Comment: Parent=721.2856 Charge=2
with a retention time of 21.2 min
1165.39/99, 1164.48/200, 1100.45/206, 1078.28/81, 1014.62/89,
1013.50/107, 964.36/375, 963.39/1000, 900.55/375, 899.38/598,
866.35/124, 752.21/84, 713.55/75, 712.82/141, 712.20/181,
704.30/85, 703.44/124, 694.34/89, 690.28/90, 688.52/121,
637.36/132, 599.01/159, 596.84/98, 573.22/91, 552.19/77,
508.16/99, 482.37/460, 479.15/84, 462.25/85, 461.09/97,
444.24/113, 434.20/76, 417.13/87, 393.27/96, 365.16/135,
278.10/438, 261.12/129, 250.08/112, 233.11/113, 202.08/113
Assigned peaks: 393.27 [y3], 508.16 [y4], 637.36 [y5], 752.21 [y6], 866.35 [y7], 963.39 [y8], 482.37 [y8++], 1164.48 [y10], 278.10 [b2], 365.16 [b3], 479.15 [b4], 690.28 [b6], 261.12 [b2-NH3], 461.09 [b4-H2O], 250.08 [a2], 712.20 [precursor-H2O++], 964.36 [y8 13C], 1165.39 [y10 13C]
Call: YNSNPNDEDAM[+15.9949]R (confidence 0.99)
Modifications: oxidation on M11; Calculated mass: 1440.5576 Da; Intensity explained: 56%; Bond coverage: 8 of 11; Observed mass: 1440.557 Da; Specificity: one end was not made by the enzyme; Residues whose order the peaks leave open: Y1-N2, A10-R12

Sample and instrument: Sample organism: Arabidopsis thaliana. Experimental condition: genotype: DCS5 overexpression (YFP tag); treatment: immunoprecipitation bait DCS5 (YFP tag). Digestion was done with trypsin. Fragment spectra were generated by HCD and measured on Orbitrap Fusion. Fragment tolerance: 0.5 m/z.